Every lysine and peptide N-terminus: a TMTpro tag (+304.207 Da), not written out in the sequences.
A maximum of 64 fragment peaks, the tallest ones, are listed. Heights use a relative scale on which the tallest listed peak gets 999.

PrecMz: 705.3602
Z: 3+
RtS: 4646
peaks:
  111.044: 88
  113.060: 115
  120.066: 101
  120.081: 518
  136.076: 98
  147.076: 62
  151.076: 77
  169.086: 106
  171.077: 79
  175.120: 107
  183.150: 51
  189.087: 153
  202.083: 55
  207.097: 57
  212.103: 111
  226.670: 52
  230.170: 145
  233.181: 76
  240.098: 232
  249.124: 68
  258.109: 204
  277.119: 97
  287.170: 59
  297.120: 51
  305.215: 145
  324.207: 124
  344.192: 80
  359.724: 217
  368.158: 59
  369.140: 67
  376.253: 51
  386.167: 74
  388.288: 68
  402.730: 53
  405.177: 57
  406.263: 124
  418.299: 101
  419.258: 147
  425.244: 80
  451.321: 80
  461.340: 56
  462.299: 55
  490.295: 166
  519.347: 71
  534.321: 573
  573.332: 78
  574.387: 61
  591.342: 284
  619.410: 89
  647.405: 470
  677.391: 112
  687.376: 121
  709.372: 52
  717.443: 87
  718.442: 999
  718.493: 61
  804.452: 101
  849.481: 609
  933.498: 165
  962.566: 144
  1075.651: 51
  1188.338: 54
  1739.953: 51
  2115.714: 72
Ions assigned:
y1	120.07
y2	207.10
b1	406.26
b2	534.32
b3	647.41
b4	718.44
b5	849.48
b6	962.57
b7	1075.65
y2-H2O	189.09
a3	619.41
int(NS)	202.08
int(EQ-H2O)	240.10
int(FE-CO)	249.12
int(EQ)	258.11
int(FE)	277.12
int(QEQ-H2O)	368.16
int(QEQ)	386.17
int(FEQ)	405.18
imm(F)	120.08
cleaved tag	305.22
ID: TQLAMLLFEQEQGNST
Confidence: near certain
Precursor error: -4.7 ppm; Intensity explained: 55%; Backbone bonds with an ion: 9 of 15; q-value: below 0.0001; Protein: Chondroitin sulfate synthase 2 (CHPF, Q8IZ52); Observed mass: 2113.059 Da; Residues the ladder does not order: F8-N14

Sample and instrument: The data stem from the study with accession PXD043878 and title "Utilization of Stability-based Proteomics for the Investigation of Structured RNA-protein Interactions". Source organism: Homo sapiens. Sample conditions: strain: LNCaP; material: nuclear lysate. Enzyme used for proteolysis: trypsin. Mass spectrometer Orbitrap Exploris 480, fragmentation HCD.